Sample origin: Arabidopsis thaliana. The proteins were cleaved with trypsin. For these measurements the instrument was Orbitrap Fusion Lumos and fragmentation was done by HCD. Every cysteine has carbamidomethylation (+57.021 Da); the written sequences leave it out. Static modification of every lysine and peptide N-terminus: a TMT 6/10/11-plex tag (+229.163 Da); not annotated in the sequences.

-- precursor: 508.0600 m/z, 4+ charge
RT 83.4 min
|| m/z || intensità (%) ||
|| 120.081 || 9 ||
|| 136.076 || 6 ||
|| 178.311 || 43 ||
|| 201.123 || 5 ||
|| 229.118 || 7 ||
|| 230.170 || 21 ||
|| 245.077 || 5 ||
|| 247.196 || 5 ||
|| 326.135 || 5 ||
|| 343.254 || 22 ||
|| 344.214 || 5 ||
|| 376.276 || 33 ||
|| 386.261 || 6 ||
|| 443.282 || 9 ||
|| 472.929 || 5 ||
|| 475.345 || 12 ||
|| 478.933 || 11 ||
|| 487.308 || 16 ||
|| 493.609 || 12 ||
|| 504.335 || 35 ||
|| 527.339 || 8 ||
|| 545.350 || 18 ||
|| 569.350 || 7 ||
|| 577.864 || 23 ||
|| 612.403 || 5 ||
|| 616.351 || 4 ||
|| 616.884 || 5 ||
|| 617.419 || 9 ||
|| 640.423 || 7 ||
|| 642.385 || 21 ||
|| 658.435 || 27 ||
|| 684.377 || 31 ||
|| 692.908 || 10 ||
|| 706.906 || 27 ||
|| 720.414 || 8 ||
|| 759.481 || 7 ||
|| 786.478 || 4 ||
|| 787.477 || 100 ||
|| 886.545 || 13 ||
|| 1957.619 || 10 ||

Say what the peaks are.
376.28  y1
504.34  y2
617.42  y3
616.88  y6 2+
343.25  b1
569.35  b3
684.38  b4
577.86  b6 2+
642.39  b7 2+
706.91  b8 2+
487.31  y2-NH3
616.35  int. KEE
230.17  intact tag

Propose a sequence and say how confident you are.
  LPEDIKEEIQK (almost certain)